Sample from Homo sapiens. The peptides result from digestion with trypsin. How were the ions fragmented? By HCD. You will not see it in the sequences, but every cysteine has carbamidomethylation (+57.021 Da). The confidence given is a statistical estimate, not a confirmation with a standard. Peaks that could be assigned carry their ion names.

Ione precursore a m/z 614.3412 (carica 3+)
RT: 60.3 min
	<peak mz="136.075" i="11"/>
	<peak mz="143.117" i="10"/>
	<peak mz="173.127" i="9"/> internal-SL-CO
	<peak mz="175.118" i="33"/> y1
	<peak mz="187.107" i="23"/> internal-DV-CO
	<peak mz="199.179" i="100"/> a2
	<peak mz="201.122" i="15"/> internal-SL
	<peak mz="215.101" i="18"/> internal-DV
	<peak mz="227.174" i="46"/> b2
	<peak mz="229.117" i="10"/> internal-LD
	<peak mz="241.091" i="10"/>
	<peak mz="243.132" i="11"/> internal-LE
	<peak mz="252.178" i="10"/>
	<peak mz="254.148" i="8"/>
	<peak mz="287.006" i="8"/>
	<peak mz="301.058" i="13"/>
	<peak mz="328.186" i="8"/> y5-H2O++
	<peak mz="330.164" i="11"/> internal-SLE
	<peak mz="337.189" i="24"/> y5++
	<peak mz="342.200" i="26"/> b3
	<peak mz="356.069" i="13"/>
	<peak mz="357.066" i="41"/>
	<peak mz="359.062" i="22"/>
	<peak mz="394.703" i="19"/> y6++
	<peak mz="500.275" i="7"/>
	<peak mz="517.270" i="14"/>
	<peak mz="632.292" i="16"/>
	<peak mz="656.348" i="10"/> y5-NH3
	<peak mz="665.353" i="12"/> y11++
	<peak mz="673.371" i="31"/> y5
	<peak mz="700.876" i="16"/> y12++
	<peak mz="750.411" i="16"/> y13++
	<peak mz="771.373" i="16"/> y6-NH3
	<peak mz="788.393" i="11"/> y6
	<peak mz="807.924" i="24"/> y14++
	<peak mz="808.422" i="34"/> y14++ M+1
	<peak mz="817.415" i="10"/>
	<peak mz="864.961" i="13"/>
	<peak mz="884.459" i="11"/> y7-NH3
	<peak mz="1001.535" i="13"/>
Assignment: ILDVASLEVLN[Deamidated]EVNRR
Chance of being right: 90%
Calculated monoisotopic mass: 1840.0054 Da; Precursor mass error: -2.0 ppm; Explained intensity: 71%; Protein: Stalled ribosome sensor GCN1 (GCN1, Q92616); Position in protein: 2635-2650; Organism: Homo sapiens; Residues whose order the peaks leave open: S6-L10, E12-R15